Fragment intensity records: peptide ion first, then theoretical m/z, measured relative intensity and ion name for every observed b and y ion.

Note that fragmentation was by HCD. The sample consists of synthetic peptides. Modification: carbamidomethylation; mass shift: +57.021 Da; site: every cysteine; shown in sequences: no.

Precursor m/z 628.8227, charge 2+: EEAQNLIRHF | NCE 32
• 166.086 <33> y1
• 259.092 <38> b2
• 303.145 <36> y2
• 330.130 <8> b3
• 400.232 <9> y6 2+
• 458.188 <3> b4
• 459.246 <61> y3
• 464.262 <8> y7 2+
• 499.780 <41> y8 2+
• 546.283 <23> b9 2+
• 564.301 <16> y9 2+
• 572.231 <6> b5
• 572.330 <63> y4
• 685.414 <45> y5
• 799.457 <100> y6
• 927.516 <49> y7
• 954.500 <22> b8
• 998.553 <50> y8
• 1091.559 <7> b9

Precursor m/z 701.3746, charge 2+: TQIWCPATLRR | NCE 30
• 175.119 <57> y1
• 230.114 <100> b2
• 343.198 <44> b3
• 357.224 <3> y6 2+
• 437.240 <9> y7 2+
• 529.277 <14> b4
• 530.279 <26> y8 2+
• 586.821 <25> y9 2+
• 616.389 <2> y5
• 650.851 <11> y10 2+
• 689.308 <10> b5
• 713.442 <45> y6
• 873.472 <22> y7
• 1059.552 <20> y8
• 1172.636 <12> y9
• 1227.630 <21> b10

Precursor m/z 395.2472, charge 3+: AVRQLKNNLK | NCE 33
• 147.113 <100> y1
• 171.113 <12> b2
• 260.197 <18> y2
• 327.214 <55> b3
• 374.240 <20> y3
• 405.751 <24> b7 2+
• 455.272 <93> b4
• 462.772 <48> b8 2+
• 488.283 <61> y4
• 507.314 <17> y8 2+
• 556.849 <21> y9 2+
• 568.357 <82> b5
• 616.378 <31> y5
• 696.452 <38> b6
• 810.494 <14> b7

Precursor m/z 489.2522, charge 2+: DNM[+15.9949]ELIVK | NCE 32
• 147.113 <100> y1
• 230.077 <25> b2
• 246.181 <76> y2
• 359.265 <34> y3
• 374.717 <10> y6 2+
• 377.113 <13> b3
• 431.739 <8> y7 2+
• 472.349 <28> y4
• 506.155 <12> b4
• 601.392 <36> y5
• 619.239 <9> b5
• 748.427 <32> y6
• 862.470 <1> y7

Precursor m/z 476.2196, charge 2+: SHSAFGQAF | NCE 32
• 166.086 <100> y1
• 225.098 <27> b2
• 237.123 <31> y2
• 265.622 <1> b5 2+
• 294.132 <8> b6 2+
• 312.130 <15> b3
• 358.162 <2> b7 2+
• 383.167 <20> b4
• 393.680 <1> b8 2+
• 530.236 <24> b5
• 587.257 <18> b6
• 715.316 <28> b7
• 786.353 <8> b8

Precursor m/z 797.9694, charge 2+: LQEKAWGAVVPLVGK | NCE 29
• 147.113 <7> y1
• 204.134 <27> y2
• 242.150 <25> b2
• 303.203 <22> y3
• 371.193 <19> b3
• 416.287 <4> y4
• 492.269 <6> b9 2+
• 499.287 <9> b4
• 513.340 <100> y5
• 541.803 <5> b10 2+
• 570.325 <27> b5
• 590.330 <5> b11 2+
• 612.408 <14> y6
• 612.877 <10> y12 2+
• 646.872 <2> b12 2+
• 677.398 <10> y13 2+
• 711.476 <6> y7
• 741.427 <4> y14 2+
• 756.404 <13> b6
• 782.513 <6> y8
• 813.425 <4> b7
• 839.535 <31> y9
• 884.462 <8> b8
• 983.531 <13> b9
• 1025.614 <29> y10
• 1082.599 <32> b10
• 1096.651 <21> y11
• 1224.746 <5> y12
• 1292.736 <6> b12
• 1353.789 <5> y13
• 1391.805 <4> b13
• 1448.826 <1> b14

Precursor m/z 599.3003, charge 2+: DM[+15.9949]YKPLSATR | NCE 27
• 175.119 <4> y1
• 263.070 <30> b2
• 276.167 <1> y2
• 322.690 <1> y6 2+
• 347.204 <1> y3
• 386.737 <5> y7 2+
• 426.133 <11> b3
• 434.236 <3> y4
• 468.269 <5> y8 2+
• 541.787 <15> y9 2+
• 547.320 <3> y5
• 554.228 <1> b4
• 644.373 <100> y6
• 651.281 <1> b5
• 764.365 <1> b6
• 772.468 <13> y7
• 851.397 <1> b7
• 935.531 <15> y8
• 1023.482 <1> b9

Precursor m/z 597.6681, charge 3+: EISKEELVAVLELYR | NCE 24
• 175.119 <7> y1
• 226.137 <1> y3 2+
• 243.134 <13> b2
• 290.658 <1> y4 2+
• 294.155 <1> b5 2+
• 330.166 <1> b3
• 338.182 <23> y2
• 347.200 <24> y5 2+
• 358.677 <1> b6 2+
• 396.734 <12> y6 2+
• 415.219 <6> b7 2+
• 432.253 <7> y7 2+
• 451.266 <36> y3
• 458.261 <1> b4
• 464.753 <19> b8 2+
• 481.787 <2> y8 2+
• 500.271 <42> b9 2+
• 538.329 <1> y9 2+
• 549.806 <21> b10 2+
• 580.309 <100> y4
• 587.304 <4> b5
• 606.348 <5> b11 2+
• 670.869 <3> b12 2+
• 693.393 <96> y5
• 716.346 <4> b6
• 727.411 <1> b13 2+
• 731.419 <1> y12 2+
• 774.935 <7> y13 2+
• 792.461 <35> y6
• 808.943 <1> b14 2+
• 829.430 <24> b7
• 863.499 <38> y7
• 928.499 <13> b8
• 962.567 <3> y8
• 999.536 <28> b9
• 1075.651 <1> y9
• 1098.604 <11> b10
• 1204.694 <1> y10
• 1211.688 <1> b11
• 1333.736 <1> y11
• 1340.731 <1> b12

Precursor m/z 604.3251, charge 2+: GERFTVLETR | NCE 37
• 175.119 <30> y1
• 187.071 <16> b2
• 276.167 <100> y2
• 343.172 <14> b3
• 345.682 <1> b6 2+
• 402.224 <1> b7 2+
• 405.209 <7> y3
• 490.241 <2> b4
• 511.293 <19> y8 2+
• 518.293 <15> y4
• 575.814 <1> y9 2+
• 591.289 <6> b5
• 617.362 <16> y5
• 690.357 <17> b6
• 718.409 <29> y6
• 803.441 <20> b7
• 865.478 <33> y7
• 932.484 <45> b8
• 1033.531 <4> b9

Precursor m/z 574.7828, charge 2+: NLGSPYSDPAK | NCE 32
• 147.113 <8> y1
• 218.150 <4> y2
• 228.134 <67> b2
• 285.156 <18> b3
• 315.203 <78> y3
• 372.188 <8> b4
• 389.193 <13> y7 2+
• 430.230 <7> y4
• 432.709 <3> y8 2+
• 517.262 <12> y5
• 517.761 <1> y10 2+
• 680.325 <7> y6
• 777.378 <80> y7
• 864.410 <18> y8
• 921.431 <100> y9
• 1034.515 <3> y10